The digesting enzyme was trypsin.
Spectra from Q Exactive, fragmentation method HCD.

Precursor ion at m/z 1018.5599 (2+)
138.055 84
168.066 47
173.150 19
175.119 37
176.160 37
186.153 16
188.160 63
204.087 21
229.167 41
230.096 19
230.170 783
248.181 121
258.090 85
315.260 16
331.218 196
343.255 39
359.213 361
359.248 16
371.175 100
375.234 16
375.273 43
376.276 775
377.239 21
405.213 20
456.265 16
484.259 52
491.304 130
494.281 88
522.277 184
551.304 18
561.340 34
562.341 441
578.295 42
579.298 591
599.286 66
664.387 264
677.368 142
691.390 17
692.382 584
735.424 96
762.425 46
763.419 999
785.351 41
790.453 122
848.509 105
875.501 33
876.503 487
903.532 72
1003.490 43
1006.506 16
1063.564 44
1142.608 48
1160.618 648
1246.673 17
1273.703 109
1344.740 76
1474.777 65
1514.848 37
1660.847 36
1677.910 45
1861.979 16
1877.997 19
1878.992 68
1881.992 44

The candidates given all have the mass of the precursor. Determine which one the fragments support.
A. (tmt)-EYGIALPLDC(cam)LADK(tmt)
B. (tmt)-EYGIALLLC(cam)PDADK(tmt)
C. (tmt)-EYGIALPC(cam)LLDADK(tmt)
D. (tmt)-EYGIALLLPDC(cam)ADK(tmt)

Candidate C: (tmt)-EYGIALPC(cam)LLDADK(tmt).

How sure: very strong
Peak assignments:
* 376.276 = y1
* 491.304 = y2
* 562.341 = y3
* 677.368 = y4
* 790.453 = y5
* 903.532 = y6
* 1063.564 = y7
* 1160.618 = y8
* 1273.703 = y9
* 1344.740 = y10
* 1514.848 = y12
* 1677.910 = y13
* 359.213 = b1
* 522.277 = b2
* 579.298 = b3
* 692.382 = b4
* 763.419 = b5
* 876.503 = b6
* 1246.673 = b9
* 1474.777 = b11
* 1660.847 = b13
* 359.248 = y1-NH3
* 1142.608 = y8-H2O
* 331.218 = a1
* 494.281 = a2
* 551.304 = a3
* 664.387 = a4
* 735.424 = a5
* 848.509 = a6
* 230.096 = int PC(cam)-CO
* 258.090 = int PC(cam)
* 371.175 = int LPC(cam)
* 405.213 = int YGIA
* 484.259 = int LPC(cam)L
* 599.286 = int PC(cam)LLD
* 230.170 = cleaved tag